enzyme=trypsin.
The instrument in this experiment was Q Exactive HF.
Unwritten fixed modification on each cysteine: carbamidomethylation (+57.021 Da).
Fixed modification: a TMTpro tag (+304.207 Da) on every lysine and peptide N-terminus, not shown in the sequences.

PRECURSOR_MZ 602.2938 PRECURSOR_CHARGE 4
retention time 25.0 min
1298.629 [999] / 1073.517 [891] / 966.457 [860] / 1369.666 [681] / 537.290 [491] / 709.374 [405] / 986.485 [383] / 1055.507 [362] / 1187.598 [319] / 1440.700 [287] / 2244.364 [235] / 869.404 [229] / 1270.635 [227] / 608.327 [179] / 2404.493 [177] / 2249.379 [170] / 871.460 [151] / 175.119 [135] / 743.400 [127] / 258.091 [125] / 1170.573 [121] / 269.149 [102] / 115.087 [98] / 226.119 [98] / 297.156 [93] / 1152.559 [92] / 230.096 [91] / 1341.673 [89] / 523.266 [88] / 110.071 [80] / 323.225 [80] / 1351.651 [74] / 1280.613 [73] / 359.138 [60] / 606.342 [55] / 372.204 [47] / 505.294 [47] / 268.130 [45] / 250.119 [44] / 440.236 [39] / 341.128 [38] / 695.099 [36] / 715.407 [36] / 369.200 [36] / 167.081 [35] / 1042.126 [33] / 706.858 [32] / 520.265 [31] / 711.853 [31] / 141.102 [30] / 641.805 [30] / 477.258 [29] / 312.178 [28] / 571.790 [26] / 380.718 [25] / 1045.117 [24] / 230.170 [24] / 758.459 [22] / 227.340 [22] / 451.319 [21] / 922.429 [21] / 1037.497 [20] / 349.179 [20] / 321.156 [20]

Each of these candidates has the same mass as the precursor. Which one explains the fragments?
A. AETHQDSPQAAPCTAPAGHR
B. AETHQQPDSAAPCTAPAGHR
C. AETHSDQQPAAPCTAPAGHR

The answer is A.

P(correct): 99%
Marked peaks: 110.07 [imm. H]; 175.12 [y1]; 226.12 [internal PQ]; 230.10 [internal PC-CO]; 258.09 [internal PC]; 269.15 [y5 2+]; 297.16 [internal PQA]; 312.18 [y2]; 341.13 [internal PCT-H2O]; 359.14 [internal PCT]; 369.20 [y3]; 372.20 [b4 2+]; 440.24 [y4]; 505.29 [b2]; 520.27 [y5-NH3]; 537.29 [y5]; 606.34 [b3]; 608.33 [y6]; 709.37 [y7]; 711.85 [b11-H2O 2+]; 715.41 [a4]; 743.40 [b4]; 869.40 [y8]; 871.46 [b5]; 966.46 [y9]; 986.49 [b6]; 1037.50 [y10]; 1055.51 [b7-H2O]; 1073.52 [b7]; 1152.56 [b8-H2O]; 1170.57 [b8]; 1270.64 [a9]; 1280.61 [b9-H2O]; 1298.63 [b9]; 1341.67 [a10]; 1351.65 [b10-H2O]; 1369.67 [b10]; 1440.70 [b11]